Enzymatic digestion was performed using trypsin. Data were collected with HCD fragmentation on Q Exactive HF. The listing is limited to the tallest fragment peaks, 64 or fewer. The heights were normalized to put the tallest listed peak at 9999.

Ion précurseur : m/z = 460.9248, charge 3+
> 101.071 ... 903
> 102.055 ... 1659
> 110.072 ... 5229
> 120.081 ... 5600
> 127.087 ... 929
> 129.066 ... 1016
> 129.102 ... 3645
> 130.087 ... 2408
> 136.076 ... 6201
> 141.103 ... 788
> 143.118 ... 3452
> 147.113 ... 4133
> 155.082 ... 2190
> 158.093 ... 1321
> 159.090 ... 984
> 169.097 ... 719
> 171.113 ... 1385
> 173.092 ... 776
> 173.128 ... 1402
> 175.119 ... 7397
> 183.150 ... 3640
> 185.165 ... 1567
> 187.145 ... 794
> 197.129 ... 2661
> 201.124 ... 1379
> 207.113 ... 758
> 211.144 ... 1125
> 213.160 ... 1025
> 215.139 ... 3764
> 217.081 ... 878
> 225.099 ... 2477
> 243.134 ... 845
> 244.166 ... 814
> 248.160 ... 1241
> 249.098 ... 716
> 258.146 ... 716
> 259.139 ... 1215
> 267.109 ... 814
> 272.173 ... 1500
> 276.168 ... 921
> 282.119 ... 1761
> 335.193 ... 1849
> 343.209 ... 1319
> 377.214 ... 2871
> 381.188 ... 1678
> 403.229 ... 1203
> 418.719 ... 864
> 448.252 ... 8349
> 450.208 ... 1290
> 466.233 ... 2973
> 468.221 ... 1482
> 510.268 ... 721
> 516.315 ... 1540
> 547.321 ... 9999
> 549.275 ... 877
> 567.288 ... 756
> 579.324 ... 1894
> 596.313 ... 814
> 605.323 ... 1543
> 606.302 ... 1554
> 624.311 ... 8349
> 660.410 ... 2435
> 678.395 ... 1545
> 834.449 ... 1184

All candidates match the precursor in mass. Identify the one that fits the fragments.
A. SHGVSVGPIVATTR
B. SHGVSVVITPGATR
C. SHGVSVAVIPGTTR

A, SHGVSVGPIVATTR.

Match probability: 0.99
Ion assignments: 175.119 y1, 276.168 y2, 377.214 y3, 448.252 y4, 547.321 y5, 660.410 y6, 225.099 b2, 282.119 b3, 381.188 b4, 468.221 b5, 567.288 b6, 624.311 b7, 834.449 b9, 158.093 y1-NH3, 259.139 y2-NH3, 450.208 b5-H2O, 549.275 b6-H2O, 606.302 b7-H2O, 596.313 a7, 127.087 int GP-CO, 143.118 int VA-CO, 155.082 int GP, 171.113 int VA, 173.092 int AT, 183.150 int PI-CO, 185.165 int IV-CO, 211.144 int PI, 213.160 int IV, 110.072 H immonium